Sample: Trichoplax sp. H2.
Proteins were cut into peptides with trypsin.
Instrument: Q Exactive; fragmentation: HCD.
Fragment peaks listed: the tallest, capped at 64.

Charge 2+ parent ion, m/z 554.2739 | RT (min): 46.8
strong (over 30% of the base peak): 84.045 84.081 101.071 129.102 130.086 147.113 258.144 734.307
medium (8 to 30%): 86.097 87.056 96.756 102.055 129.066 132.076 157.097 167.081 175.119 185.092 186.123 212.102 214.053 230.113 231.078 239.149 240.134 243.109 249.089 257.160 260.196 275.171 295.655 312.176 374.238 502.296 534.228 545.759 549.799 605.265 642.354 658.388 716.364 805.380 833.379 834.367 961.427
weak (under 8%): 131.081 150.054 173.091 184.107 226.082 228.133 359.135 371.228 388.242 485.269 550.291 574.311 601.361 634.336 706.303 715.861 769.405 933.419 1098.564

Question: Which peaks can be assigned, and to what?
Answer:
m/z 147.113: y1 +K
m/z 275.171: y2 +Q
m/z 374.238: y3 +V
m/z 574.311: y5 +AE
m/z 534.228: b4
m/z 605.265: b5 +A
m/z 734.307: b6 +E
m/z 833.379: b7 +V
m/z 961.427: b8 +Q
m/z 129.102: y1-H2O
m/z 130.086: y1-NH3
m/z 257.160: y2-H2O
m/z 258.144: y2-NH3
m/z 485.269: y4-H2O
m/z 933.419: y8-H2O
m/z 805.380: a7
m/z 545.759: precursor-NH3^2
m/z 84.045: imm E-H2O
m/z 84.081: imm K-NH3
m/z 101.071: imm Q
m/z 102.055: imm E

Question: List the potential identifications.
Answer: RFDDAEVQK (confidence 99%)
Likely also present: GATM(ox)GKPTNQGVNQLK, 3+, precursor 553.95. Ions: b2 129.066, b3 230.113, y2 260.196, y4 502.296, y5 601.361, y6 658.388